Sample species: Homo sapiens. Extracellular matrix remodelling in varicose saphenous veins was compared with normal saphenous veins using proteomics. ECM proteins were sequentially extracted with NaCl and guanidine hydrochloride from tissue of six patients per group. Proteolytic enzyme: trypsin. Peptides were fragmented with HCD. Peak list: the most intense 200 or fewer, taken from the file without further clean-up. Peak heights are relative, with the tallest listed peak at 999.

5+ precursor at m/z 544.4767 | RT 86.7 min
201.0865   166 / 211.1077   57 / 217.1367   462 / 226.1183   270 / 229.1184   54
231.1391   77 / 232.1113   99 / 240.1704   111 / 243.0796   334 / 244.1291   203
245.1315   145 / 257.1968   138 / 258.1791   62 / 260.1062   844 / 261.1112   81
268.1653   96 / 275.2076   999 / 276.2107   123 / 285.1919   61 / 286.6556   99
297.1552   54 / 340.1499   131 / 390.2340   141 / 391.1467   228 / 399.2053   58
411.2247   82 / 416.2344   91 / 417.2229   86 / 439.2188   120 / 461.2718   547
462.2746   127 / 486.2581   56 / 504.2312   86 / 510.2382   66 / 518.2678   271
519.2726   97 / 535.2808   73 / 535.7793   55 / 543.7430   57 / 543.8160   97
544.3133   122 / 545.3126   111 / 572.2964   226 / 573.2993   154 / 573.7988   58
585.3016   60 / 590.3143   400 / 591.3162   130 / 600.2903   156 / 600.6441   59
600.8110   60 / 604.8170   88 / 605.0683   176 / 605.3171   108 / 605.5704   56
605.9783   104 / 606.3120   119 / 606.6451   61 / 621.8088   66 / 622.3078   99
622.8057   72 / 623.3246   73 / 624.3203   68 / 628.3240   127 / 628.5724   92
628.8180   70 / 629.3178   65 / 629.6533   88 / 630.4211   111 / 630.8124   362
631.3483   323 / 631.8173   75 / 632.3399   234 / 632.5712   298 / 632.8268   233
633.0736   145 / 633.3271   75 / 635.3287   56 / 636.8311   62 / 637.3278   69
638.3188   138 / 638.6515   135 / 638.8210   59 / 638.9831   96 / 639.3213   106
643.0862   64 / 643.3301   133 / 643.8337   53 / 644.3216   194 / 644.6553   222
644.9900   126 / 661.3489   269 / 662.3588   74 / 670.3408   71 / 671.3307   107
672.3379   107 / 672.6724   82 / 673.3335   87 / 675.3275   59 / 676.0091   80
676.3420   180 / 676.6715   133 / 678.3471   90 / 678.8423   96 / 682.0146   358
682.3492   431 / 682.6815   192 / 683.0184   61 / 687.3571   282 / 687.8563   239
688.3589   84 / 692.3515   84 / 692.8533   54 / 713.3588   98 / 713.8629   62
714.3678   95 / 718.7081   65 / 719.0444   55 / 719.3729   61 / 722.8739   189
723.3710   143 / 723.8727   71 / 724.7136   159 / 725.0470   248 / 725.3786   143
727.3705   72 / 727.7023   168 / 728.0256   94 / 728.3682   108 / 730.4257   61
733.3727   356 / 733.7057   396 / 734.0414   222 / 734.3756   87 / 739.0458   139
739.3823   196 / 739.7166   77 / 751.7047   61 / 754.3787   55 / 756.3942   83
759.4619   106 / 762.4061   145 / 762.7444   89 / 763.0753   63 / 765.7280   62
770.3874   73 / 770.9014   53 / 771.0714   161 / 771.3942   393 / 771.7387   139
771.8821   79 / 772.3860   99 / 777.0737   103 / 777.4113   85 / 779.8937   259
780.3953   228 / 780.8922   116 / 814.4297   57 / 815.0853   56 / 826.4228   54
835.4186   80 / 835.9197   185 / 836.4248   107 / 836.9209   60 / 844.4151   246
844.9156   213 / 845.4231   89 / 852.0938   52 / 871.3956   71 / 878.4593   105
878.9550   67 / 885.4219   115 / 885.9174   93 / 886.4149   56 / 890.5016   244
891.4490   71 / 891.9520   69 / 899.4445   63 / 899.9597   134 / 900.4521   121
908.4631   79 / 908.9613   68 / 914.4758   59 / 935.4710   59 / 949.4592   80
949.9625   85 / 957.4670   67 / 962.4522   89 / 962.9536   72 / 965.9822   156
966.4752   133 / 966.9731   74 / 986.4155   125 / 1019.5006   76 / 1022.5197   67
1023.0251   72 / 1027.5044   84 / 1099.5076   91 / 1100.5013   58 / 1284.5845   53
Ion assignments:
  275.2076 y2 +KK
  390.2340 y3 +D
  461.2718 y4 +A
  231.1391 y4^2
  590.3143 y5 +E
  661.3489 y6 +A
  630.8124 y11^2
  687.3571 y12^2 +I
  722.8739 y13^2 +A
  779.8937 y14^2 +N
  844.4151 y15^2 +E
  908.4631 y16^2 +K
  605.9783 y16^3
  965.9822 y17^2 +D
  644.3216 y17^3
  1022.5197 y18^2 +L
  682.0146 y18^3
  739.0458 y19^3 +K(carb)
  518.2678 y22^5 +QML
  260.1062 b2 +MQ
  391.1467 b3 +M
  504.2312 b4 +L
  675.3275 b5 +K(carb)
  257.1968 y2-H2O
  258.1791 y2-NH3
  286.6556 y5-H2O^2
  772.3860 y7-NH3
  621.8088 y11-H2O^2
  678.3471 y12-H2O^2
  678.8423 y12-NH3^2
  957.4670 y17-NH3^2
  243.0796 b2-NH3
  771.3942 b6-NH3
  232.1113 a2
  201.0865 int AE
  217.1367 int ML-CO
  229.1184 int LD
  244.1291 int DK
  245.1315 int ML
  285.1919 int LK(carb)
  416.2344 int MLK(carb)
  486.2581 int LDKE
  261.1112 b2 13C
  276.2107 y2 13C
  462.2746 y4 13C
  591.3162 y5 13C
  606.3120 y16^3 13C
  606.6451 y16^3 13C2
  622.3078 y11-H2O^2 13C
  622.8057 y11-H2O^2 13C2
  644.6553 y17^3 13C
  644.9900 y17^3 13C2
  682.3492 y18^3 13C
  682.6815 y18^3 13C2
  683.0184 y18^3 13C3
  687.8563 y12^2 13C
  688.3589 y12^2 13C2
  723.3710 y13^2 13C
  723.8727 y13^2 13C2
  739.3823 y19^3 13C
  739.7166 y19^3 13C2
  780.3953 y14^2 13C
  780.8922 y14^2 13C2
  844.9156 y15^2 13C
  845.4231 y15^2 13C2
  908.9613 y16^2 13C
  966.4752 y17^2 13C
  966.9731 y17^2 13C2
  1023.0251 y18^2 13C
Best match: MQMLK(carb)LDKENAIDRAEQAEADKK (likely, 65%); (carb)-MQMLKLDKENAIDRAEQAEADKK (long shot, 15%); (carb)-MQMLKLDKENALDRAEQAEADKK (long shot, 15%)
Precursor neutral mass: 2717.347 Da